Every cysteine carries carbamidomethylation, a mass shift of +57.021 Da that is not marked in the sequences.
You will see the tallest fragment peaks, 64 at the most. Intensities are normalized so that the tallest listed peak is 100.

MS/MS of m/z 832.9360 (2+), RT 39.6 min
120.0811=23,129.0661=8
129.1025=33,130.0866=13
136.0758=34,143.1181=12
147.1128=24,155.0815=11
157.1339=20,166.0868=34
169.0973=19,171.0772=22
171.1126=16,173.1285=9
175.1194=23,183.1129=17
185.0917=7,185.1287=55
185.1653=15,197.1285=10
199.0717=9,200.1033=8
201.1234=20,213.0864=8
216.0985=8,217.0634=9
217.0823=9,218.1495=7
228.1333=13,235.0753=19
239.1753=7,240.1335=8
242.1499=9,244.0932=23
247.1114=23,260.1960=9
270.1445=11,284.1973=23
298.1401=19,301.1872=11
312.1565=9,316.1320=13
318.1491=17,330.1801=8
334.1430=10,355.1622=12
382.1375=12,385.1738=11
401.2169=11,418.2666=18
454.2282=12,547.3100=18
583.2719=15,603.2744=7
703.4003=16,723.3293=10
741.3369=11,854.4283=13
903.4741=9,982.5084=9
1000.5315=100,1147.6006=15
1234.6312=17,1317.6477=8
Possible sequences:
  IAVM[Oxidation]SFPAEGVESAIK (very strong)
Modified residues: oxidation on M4
Formula: C74H121N17O24S
Monoisotopic mass: 1663.8491 Da
Precursor error: +5.0 ppm
Bond coverage: 11 of 15
Ions assigned:
120.0811=23 = Imm-F,129.0661=8 = ?
129.1025=33 = y1-H2O,130.0866=13 = y1-NH3
136.0758=34 = ?,143.1181=12 = ?
147.1128=24 = y1,155.0815=11 = ?
157.1339=20 = a2,166.0868=34 = ?
169.0973=19 = ?,171.0772=22 = ?
171.1126=16 = ?,173.1285=9 = ?
175.1194=23 = ?,183.1129=17 = ?
185.0917=7 = ?,185.1287=55 = b2
185.1653=15 = ?,197.1285=10 = ?
199.0717=9 = ?,200.1033=8 = ?
201.1234=20 = ?,213.0864=8 = ?
216.0985=8 = ?,217.0634=9 = ?
217.0823=9 = ?,218.1495=7 = ?
228.1333=13 = ?,235.0753=19 = ?
239.1753=7 = ?,240.1335=8 = ?
242.1499=9 = ?,244.0932=23 = ?
247.1114=23 = ?,260.1960=9 = y2
270.1445=11 = ?,284.1973=23 = b3
298.1401=19 = int(PAE),301.1872=11 = ?
312.1565=9 = ?,316.1320=13 = int(VM[Oxidation]S-H2O)
318.1491=17 = int(AVM[Oxidation]),330.1801=8 = ?
334.1430=10 = int(VM[Oxidation]S),355.1622=12 = int(PAEG)
382.1375=12 = ?,385.1738=11 = ?
401.2169=11 = ?,418.2666=18 = y4
454.2282=12 = int(PAEGV),547.3100=18 = y5
583.2719=15 = int(PAEGVE),603.2744=7 = ?
703.4003=16 = y7,723.3293=10 = ?
741.3369=11 = ?,854.4283=13 = ?
903.4741=9 = y9,982.5084=9 = ?
1000.5315=100 = y10,1147.6006=15 = y11
1234.6312=17 = y12,1317.6477=8 = ?

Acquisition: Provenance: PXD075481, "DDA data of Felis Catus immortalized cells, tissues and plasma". The sample is from Felis catus. Conditions of this sample: material: brain tissue; health: healthy. Protease for the digest: trypsin. Instrument used: Q Exactive HF. Fragmentation used: HCD.